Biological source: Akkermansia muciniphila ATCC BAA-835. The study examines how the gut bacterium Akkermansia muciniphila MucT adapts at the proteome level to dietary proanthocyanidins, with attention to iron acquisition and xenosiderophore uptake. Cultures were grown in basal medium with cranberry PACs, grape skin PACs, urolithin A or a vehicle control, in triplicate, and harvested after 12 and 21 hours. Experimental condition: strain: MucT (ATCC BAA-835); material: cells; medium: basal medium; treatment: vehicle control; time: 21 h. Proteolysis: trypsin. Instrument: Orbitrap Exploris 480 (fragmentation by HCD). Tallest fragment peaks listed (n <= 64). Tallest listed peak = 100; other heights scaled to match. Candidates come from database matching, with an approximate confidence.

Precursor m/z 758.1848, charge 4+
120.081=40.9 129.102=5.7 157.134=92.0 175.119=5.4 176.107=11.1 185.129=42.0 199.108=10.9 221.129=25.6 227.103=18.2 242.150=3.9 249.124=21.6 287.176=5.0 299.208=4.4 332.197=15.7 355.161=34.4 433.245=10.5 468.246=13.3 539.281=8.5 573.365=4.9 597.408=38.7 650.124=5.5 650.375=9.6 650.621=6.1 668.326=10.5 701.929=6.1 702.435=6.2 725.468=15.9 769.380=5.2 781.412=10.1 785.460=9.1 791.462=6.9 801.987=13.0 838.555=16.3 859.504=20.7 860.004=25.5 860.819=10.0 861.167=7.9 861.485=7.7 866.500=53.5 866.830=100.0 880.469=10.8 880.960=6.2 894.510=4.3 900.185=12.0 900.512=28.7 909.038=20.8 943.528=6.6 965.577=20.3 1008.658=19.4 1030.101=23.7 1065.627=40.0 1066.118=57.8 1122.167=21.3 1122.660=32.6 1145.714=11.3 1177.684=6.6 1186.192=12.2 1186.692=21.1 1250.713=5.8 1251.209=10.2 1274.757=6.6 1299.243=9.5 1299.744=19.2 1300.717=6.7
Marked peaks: y23(3+) isotope at 866.83, a2 at 157.13, y23(3+) at 866.50, b2 at 185.13, immonium F at 120.08, y19(2+) at 1065.63, y5 at 597.41, PEQ internal at 355.16, y20(2+) isotope at 1122.66, y16-NH3(2+) at 900.51, FT-CO internal at 221.13, y15(2+) isotope at 860.00, y18(2+) at 1030.10, FT internal at 249.12, y20(2+) at 1122.17, y21(2+) isotope at 1186.69, y16(2+) at 909.04, y15(2+) at 859.50, y17(2+) at 965.58, y9 at 1008.66, y23(2+) isotope at 1299.74, PE internal at 227.10, y7 at 838.56, y6 at 725.47, b3 at 332.20, PEQL internal at 468.25, y14(2+) at 801.99, y21(2+) at 1186.19, y24(3+) at 900.19, y10 at 1145.71, TP internal at 199.11, PEQLAE internal at 668.33, b4 at 433.25, y22(2+) isotope at 1251.21, y23(2+) at 1299.24, PEQLA internal at 539.28, y21-NH3(2+) at 1177.68, y11 at 1274.76, y12(2+) isotope at 702.44, y12(2+) at 701.93, y22(2+) at 1250.71, y1 at 175.12, b7-H2O at 769.38, y10(2+) at 573.37, y5(2+) at 299.21, QL internal at 242.15
Candidate peptides:
  AIFTPEQLAELVDSIKEHGIIQPLIVR (near certain, 99%)
PTMs: none | Calculated mass: 3028.6961 Da | Share of listed intensity explained: 84% | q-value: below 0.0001 | Neutral mass: 3028.710 Da | Order taken from the database: A1-I2, S14-I15, G19-I20, P23-V26